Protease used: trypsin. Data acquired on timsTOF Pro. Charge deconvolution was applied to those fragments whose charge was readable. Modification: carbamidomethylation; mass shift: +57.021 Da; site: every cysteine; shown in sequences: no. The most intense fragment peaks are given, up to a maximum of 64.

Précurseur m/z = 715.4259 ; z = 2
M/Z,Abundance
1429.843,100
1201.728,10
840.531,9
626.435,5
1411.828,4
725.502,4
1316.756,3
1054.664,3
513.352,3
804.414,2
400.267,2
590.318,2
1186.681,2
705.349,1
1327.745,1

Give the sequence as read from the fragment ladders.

The neutral mass of the precursor (m/z 715.4259, 2+) is 1428.837 Da.

Beginning at water plus a proton (19.018), read the y ions from the C-terminus:
y ion 400.267: +381.249 = a gap that this step does not resolve
y ion 513.352: +113.085 = L/I
y ion 626.435: +113.083 = L/I
y ion 725.502: +99.067 = V
y ion 840.531: +115.029 = D
y ion 1054.664: +214.133 = a gap consistent with L/I + T
y ion 1201.728: +147.064 = F
y ion 1316.756: +115.028 = D
How far from the last y ion to MH+? 113.09 = L/I

Stepping through the b ions from the N-terminus, beginning from a proton (1.007):
b ion 590.318: +589.311 = a gap that this step does not resolve
b ion 705.349: +115.031 = D
b ion 804.414: +99.065 = V
b ion 1186.681: +382.267 = a gap that this step does not resolve
Remaining mass between the last b ion and MH+ - H2O: 225.15 = a gap consistent with K + P

Between the cleavages of b 1186.681 and y 400.267, by the precursor mass: 156.10 = R

That gives LDF{214.133}DVLLR{225.15}; these steps do not settle the rest. Read L as L or I.

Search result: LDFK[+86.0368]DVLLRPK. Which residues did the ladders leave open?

214.133 Da is K[+86.0368], whose residues add up to 214.132.
225.15 Da is PK, whose residues add up to 225.148.
The whole peptide comes to 1428.834 Da, against 1428.837 measured.

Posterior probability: 0.90
Interpreted peaks: [(400.267, "y(3)"), (513.352, "y(4)"), (626.435, "y(5)"), (725.502, "y(6)"), (840.531, "y(7)"), (1054.664, "y(8)"), (1201.728, "y(9)"), (1316.756, "y(10)"), (590.318, "b(4)"), (705.349, "b(5)"), (804.414, "b(6)"), (1186.681, "b(9)"), (1429.843, "precursor")]